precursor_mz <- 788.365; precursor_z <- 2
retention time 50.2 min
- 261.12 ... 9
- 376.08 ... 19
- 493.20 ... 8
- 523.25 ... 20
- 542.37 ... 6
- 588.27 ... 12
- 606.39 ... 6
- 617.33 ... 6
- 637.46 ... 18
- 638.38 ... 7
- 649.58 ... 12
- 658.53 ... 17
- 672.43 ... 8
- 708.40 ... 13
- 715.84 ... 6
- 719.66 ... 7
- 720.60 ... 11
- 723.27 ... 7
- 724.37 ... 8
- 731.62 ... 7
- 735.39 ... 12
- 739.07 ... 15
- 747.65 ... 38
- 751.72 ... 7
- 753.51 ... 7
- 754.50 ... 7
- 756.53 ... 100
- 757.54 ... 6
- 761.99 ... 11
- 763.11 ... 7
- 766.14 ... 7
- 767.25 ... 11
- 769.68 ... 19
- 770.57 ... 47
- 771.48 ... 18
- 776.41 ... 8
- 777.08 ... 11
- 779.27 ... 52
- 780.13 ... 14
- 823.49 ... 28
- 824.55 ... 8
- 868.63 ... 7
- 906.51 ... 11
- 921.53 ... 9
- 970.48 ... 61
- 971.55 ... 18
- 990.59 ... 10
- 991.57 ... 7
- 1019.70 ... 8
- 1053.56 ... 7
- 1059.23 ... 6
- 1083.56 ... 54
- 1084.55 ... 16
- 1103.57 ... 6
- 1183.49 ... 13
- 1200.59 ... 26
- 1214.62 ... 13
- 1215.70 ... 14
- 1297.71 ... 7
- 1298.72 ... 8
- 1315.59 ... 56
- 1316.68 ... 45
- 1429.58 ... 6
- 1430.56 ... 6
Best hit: LM(+15.99)TMLM(+15.99)DANFTQK
Probability: 0.99
Molecular formula: C66H110N16O22S3
Intensity explained: 55%
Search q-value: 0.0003
Species: Butyrivibrio fibrisolvens
Precursor neutral mass: 1574.715 Da
Residues whose order the peaks leave open: L1-M2, T11-Q12
Marked peaks:
- 261.12 ... 9 <b2>
- 376.08 ... 19 <n/a>
- 493.20 ... 8 <b4>
- 523.25 ... 20 <y4>
- 542.37 ... 6 <y9++>
- 588.27 ... 12 <b5-H2O>
- 606.39 ... 6 <b5>
- 617.33 ... 6 <n/a>
- 637.46 ... 18 <y5>
- 638.38 ... 7 <y5 13C>
- 649.58 ... 12 <y11-H2O++>
- 658.53 ... 17 <y11++>
- 672.43 ... 8 <n/a>
- 708.40 ... 13 <y6>
- 715.84 ... 6 <n/a>
- 719.66 ... 7 <n/a>
- 720.60 ... 11 <n/a>
- 723.27 ... 7 <n/a>
- 724.37 ... 8 <n/a>
- 731.62 ... 7 <n/a>
- 735.39 ... 12 <b6-H2O>
- 739.07 ... 15 <n/a>
- 747.65 ... 38 <n/a>
- 751.72 ... 7 <n/a>
- 753.51 ... 7 <b6>
- 754.50 ... 7 <n/a>
- 756.53 ... 100 <n/a>
- 757.54 ... 6 <n/a>
- 761.99 ... 11 <n/a>
- 763.11 ... 7 <n/a>
- 766.14 ... 7 <n/a>
- 767.25 ... 11 <n/a>
- 769.68 ... 19 <n/a>
- 770.57 ... 47 <n/a>
- 771.48 ... 18 <n/a>
- 776.41 ... 8 <n/a>
- 777.08 ... 11 <n/a>
- 779.27 ... 52 <precursor-H2O++>
- 780.13 ... 14 <n/a>
- 823.49 ... 28 <y7>
- 824.55 ... 8 <y7 13C>
- 868.63 ... 7 <n/a>
- 906.51 ... 11 <n/a>
- 921.53 ... 9 <b8-H2O>
- 970.48 ... 61 <y8>
- 971.55 ... 18 <y8 13C>
- 990.59 ... 10 <n/a>
- 991.57 ... 7 <n/a>
- 1019.70 ... 8 <n/a>
- 1053.56 ... 7 <b9>
- 1059.23 ... 6 <n/a>
- 1083.56 ... 54 <y9>
- 1084.55 ... 16 <y9 13C>
- 1103.57 ... 6 <n/a>
- 1183.49 ... 13 <b10-NH3>
- 1200.59 ... 26 <b10>
- 1214.62 ... 13 <y10>
- 1215.70 ... 14 <n/a>
- 1297.71 ... 7 <y11-H2O>
- 1298.72 ... 8 <y11-NH3>
- 1315.59 ... 56 <y11>
- 1316.68 ... 45 <y11 13C>
- 1429.58 ... 6 <b12>
- 1430.56 ... 6 <b12 13C>

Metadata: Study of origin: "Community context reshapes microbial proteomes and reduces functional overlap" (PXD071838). Digestion protease: trypsin. Ion dissociation was performed by CID. Expect fragment mass errors of up to 0.5 m/z.